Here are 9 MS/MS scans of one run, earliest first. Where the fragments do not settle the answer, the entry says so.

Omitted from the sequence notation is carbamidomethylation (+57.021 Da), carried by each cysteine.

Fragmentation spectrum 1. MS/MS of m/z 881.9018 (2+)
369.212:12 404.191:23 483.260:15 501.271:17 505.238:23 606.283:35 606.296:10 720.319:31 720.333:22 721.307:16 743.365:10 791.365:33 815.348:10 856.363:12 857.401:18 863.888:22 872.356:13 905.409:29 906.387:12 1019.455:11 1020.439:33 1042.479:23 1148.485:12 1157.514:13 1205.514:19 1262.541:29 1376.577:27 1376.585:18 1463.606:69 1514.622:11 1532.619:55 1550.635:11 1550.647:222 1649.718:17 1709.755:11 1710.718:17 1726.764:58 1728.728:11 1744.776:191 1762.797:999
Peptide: IVSSNGGQNN[Deamidated]ANTTNDR (tentative); alternatively IVSSNGGQNNAN[Deamidated]TTNDR (speculative); alternatively IVSSNGGQN[Deamidated]NANTTNDR (speculative)
The site of the modification is ambiguous.
Observed mass: 1761.789 Da
Labelled peaks (best match): 1762.797 (p); 1550.647 (y15); 1463.606 (y14); 1532.619 (y15-18); 606.283 (y5); 1020.439 (y9); 791.365 (y7); 1262.541 (y12); 1376.577 (y13); 505.238 (y4); 404.191 (y3); 720.333 (y6); 1205.514 (y11); 857.401 (b9); 1649.718 (y16); 501.271 (b5); 483.260 (b5-18); 1157.514 (b12); 1148.485 (y10); 906.387 (y8); 369.212 (b4-18); 743.365 (b8)

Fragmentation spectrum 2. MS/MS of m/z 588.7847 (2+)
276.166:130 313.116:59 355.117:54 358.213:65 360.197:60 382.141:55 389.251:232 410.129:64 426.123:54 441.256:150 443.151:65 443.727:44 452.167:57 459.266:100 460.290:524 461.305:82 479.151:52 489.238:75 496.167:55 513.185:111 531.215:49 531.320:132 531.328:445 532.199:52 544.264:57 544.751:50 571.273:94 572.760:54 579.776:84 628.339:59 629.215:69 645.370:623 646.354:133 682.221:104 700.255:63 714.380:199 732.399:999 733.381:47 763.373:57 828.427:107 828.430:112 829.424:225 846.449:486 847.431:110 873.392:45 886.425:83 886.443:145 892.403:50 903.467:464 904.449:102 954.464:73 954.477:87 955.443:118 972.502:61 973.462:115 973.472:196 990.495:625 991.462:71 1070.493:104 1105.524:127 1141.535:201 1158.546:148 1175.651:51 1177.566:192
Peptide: AN[Deamidated]SGNSNAAITR (firm)
Mods: deamidation on N2 | Observed mass: 1175.555 Da
Labelled peaks: 732.399 (y7); 990.495 (y10); 645.370 (y6); 460.290 (y4); 846.449 (y8); 903.467 (y9); 531.328 (y5); 389.251 (y3); 829.424 (y8-17); 714.380 (y7-18); 973.472 (y10-17); 886.443 (y9-17); 276.166 (y2); 1105.524 (y11); 828.430 (y8-18); 579.776 (p-18^2); 629.215 (b7-17); 700.255 (b8-17); 313.116 (b4-18); 628.339 (y6-17); 544.264 (y11-18^2); 532.199 (b6); 544.751 (y11-17^2); 443.727 (y9-17^2)

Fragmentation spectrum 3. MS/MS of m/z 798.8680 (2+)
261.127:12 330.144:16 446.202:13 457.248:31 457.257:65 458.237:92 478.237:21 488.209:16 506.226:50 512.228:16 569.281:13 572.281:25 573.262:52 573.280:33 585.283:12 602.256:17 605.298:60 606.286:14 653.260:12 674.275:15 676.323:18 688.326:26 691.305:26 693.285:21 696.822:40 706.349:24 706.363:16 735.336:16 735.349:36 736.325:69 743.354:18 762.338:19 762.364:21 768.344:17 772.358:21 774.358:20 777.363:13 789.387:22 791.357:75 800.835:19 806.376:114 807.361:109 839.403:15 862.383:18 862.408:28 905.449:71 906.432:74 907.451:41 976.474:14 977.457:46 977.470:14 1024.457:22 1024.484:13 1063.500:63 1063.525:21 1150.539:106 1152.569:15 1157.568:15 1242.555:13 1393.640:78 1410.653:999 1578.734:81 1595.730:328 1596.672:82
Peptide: GQPYSSAVAYDPQGR picked at isotope +1 (good)
Mods: none | Observed mass: 1595.721 Da (M+1 peak)
Labelled peaks: 1410.653 (y13); 1595.730 (p); 806.376 (y7); 1150.539 (y11); 1393.640 (y13-17); 905.449 (y8); 506.226 (int PYSSA); 696.822 (y13-18^2); 573.280 (y5 13C); 457.248 (y4); 691.305 (b7); 572.281 (y5); 1063.525 (y10); 772.358 (b8-18); 602.256 (b6-18); 735.336 (y6); 674.275 (b7-17); 977.470 (y9 13C); 976.474 (y9); 1024.484 (b10); 446.202 (b4)

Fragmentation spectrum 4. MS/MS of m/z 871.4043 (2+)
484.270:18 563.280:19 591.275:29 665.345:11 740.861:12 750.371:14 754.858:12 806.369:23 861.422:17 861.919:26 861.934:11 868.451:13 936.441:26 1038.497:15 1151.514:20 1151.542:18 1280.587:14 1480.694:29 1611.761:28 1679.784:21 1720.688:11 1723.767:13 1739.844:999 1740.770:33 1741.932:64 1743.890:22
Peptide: AYADGINTGEYN[Deamidated]TVPR (tentative)
Observed mass: 1740.794 Da
Labelled peaks: 591.275 (b6); 936.441 (y8); 806.369 (b8); 563.280 (a6); 1151.542 (y10); 861.422 (y7-18); 750.371 (y6)

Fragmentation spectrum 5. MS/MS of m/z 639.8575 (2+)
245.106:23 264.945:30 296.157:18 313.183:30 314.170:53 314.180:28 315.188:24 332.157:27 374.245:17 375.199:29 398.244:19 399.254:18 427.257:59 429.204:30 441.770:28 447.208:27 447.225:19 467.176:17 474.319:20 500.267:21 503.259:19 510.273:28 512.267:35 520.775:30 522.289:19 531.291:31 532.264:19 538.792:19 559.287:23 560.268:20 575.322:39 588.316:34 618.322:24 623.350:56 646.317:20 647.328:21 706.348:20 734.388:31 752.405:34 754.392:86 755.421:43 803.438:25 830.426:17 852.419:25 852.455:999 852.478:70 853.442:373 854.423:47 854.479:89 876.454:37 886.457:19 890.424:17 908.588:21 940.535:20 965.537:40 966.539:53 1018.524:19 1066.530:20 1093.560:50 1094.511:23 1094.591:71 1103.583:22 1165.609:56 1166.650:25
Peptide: IAQ[Deamidated]IPYANLFK (good)
Mods: deamidation on Q3 | Observed mass: 1277.700 Da
Labelled peaks: 852.455 (y7); 1094.591 (y9); 427.257 (b4); 1165.609 (y10); 314.170 (b3); 755.421 (y6); 965.537 (y8); 575.322 (y5-17); 375.199 (int NLF); 332.157 (int PYA); 559.287 (int PYANL); 296.157 (b3-18)

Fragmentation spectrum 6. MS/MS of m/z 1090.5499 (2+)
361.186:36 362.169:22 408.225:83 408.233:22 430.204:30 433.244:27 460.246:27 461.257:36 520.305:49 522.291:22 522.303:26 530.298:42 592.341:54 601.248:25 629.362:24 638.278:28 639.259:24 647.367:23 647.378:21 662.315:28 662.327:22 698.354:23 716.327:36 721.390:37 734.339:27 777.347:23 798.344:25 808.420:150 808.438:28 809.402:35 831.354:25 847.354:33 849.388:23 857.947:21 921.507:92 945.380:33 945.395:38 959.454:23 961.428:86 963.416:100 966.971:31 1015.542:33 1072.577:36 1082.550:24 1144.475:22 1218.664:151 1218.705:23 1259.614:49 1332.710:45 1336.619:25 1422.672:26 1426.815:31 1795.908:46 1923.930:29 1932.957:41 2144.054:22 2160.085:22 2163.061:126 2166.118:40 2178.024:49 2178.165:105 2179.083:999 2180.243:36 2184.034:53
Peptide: VFNVSDN[Deamidated]ANPSLISEAIFNK (good); alternatively VFN[Deamidated]VSDNANPSLISEAIFNK (speculative)
The site of the modification is ambiguous.
Mods: deamidation on N7 | Observed mass: 2179.085 Da
Labelled peaks (best match): 1218.664 (y11); 808.420 (y7); 921.507 (y8); 408.225 (y3); 592.341 (y5); 1259.614 (b12); 1332.710 (y12); 945.395 (b9-17); 721.390 (y6); 361.186 (b3); 662.315 (b6); 831.354 (b8-17); 777.347 (b7)

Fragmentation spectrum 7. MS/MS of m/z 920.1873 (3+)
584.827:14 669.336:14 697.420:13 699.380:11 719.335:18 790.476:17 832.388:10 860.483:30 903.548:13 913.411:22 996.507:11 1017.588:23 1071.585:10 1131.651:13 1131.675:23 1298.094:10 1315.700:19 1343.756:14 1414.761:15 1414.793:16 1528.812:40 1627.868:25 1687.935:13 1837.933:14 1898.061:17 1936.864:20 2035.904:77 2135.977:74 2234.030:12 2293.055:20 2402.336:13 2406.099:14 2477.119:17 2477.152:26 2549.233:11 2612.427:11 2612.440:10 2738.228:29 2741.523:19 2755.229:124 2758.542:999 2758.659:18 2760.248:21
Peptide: KEVINLYPNPFVNVINITDISKVK picked at isotope +1 (tentative); alternatively KEVINLYPNPFVNVIN[Deamidated]ITDISKVK (speculative)
Deamidation and a 13C precursor both add about 1 Da.
Observed mass: 2757.540 Da (M+1 peak)
Labelled peaks (best match): 1528.812 (b13); 860.483 (b7); 1627.868 (b14); 1017.588 (y9); 1315.700 (b11); 790.476 (y7); 1898.061 (y17); 1414.761 (b12); 584.827 (b10^2); 697.420 (b6); 903.548 (y8); 2612.427 (y23-17); 699.380 (b12-17^2); 1071.585 (b9)

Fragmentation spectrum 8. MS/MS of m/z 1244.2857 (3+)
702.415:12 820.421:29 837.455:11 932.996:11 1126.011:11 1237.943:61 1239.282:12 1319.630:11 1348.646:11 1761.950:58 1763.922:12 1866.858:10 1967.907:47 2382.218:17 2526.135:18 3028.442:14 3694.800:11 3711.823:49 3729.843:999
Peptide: NSIVYSDRENAVNFEQTPGQ[Deamidated]Q[Deamidated]FEFLIQNSLLK (speculative); alternatively NSIVYSDRENAVNFEQTPGQ[Deamidated]QFEFLIQNSLLK picked at isotope +1 (speculative)
Observed mass: 3729.835 Da
Labelled peaks (best match): 1967.907 (b17); 702.415 (y6); 1763.922 (y15); 932.996 (y16^2); 1348.646 (b12); 1126.011 (b20^2); 1866.858 (b16)

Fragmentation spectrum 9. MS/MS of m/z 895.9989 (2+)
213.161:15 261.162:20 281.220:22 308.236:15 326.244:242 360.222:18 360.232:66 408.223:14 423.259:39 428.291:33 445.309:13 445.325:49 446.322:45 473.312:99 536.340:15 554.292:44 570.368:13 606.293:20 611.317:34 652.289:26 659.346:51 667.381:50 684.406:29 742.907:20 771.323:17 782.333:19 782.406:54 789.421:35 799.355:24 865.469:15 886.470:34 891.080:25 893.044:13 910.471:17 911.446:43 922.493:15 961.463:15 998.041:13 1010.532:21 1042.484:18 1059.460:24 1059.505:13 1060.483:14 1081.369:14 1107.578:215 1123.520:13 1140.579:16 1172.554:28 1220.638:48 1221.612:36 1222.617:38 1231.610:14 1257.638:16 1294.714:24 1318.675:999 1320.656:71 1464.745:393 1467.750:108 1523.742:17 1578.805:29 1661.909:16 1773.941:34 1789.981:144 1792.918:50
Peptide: IVLFPNPVEN[Deamidated]MLYIK (firm)
Mods: deamidation on N10 | Observed mass: 1789.983 Da
Labelled peaks: 1318.675 (y11); 326.244 (b3); 1107.578 (y9); 473.312 (b4); 782.406 (y6); 667.381 (y5); 554.292 (y9^2); 911.446 (y7); 423.259 (y3); 1222.617 (y10 13C); 1221.612 (y10); 611.317 (y10^2); 684.406 (b6); 1578.805 (y13); 1010.532 (y8); 261.162 (int LF); 536.340 (y4); 308.236 (b3-18); 213.161 (b2); 408.223 (int PNPV); 570.368 (b5)

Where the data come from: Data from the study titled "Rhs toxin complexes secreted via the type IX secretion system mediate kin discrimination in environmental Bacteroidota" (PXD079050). Biological source: Chryseobacterium nematophagum. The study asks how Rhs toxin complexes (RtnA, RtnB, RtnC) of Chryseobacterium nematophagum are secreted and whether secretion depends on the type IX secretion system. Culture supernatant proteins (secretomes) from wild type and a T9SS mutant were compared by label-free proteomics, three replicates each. Sample conditions: material: culture supernatant (secreted proteins); genotype: wild type; time: overnight culture; extract: TCA precipitation. The proteins had been digested by trypsin. Spectrometer: timsTOF HT.